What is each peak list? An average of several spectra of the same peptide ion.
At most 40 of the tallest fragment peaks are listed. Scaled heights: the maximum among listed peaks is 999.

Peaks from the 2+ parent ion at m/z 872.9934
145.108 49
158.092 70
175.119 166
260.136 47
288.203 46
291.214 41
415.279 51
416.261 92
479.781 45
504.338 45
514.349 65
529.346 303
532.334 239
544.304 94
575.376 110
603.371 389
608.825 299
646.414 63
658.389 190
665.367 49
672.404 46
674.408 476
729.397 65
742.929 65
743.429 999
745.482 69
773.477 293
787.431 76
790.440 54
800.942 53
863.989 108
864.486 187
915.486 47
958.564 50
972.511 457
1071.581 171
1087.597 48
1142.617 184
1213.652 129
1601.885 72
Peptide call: (itraq4)-DK(itraq4)AAVGQEEIQLR (very high)
PTMs: an iTRAQ 4-plex tag on the N-terminus and an iTRAQ 4-plex tag on K2
Calculated monoisotopic mass: 1743.9723 Da
Intensity explained: 95%
Identified fragments:
* 145.108 = whole tag
* 158.092 = y1-NH3
* 175.119 = y1
* 260.136 = b1
* 288.203 = y2
* 415.279 = int K(itraq4)AA
* 416.261 = y3
* 479.781 = b7^2+
* 504.338 = a2
* 514.349 = int K(itraq4)AAV
* 529.346 = y4
* 532.334 = b2
* 544.304 = b8^2+
* 575.376 = a3
* 603.371 = b3
* 608.825 = b9^2+
* 646.414 = a4
* 658.389 = y5
* 665.367 = b10^2+
* 674.408 = b4
* 729.397 = b11^2+
* 743.429 = y12^2+
* 745.482 = a5
* 773.477 = b5
* 787.431 = y6
* 863.989 = parent-H2O^2+
* 864.486 = parent-NH3^2+
* 915.486 = y7
* 958.564 = b7
* 972.511 = y8
* 1071.581 = y9
* 1087.597 = b8
* 1142.617 = y10
* 1213.652 = y11

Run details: The sample derives from Plasmodium falciparum. The technique used to fragment the peptides was HCD.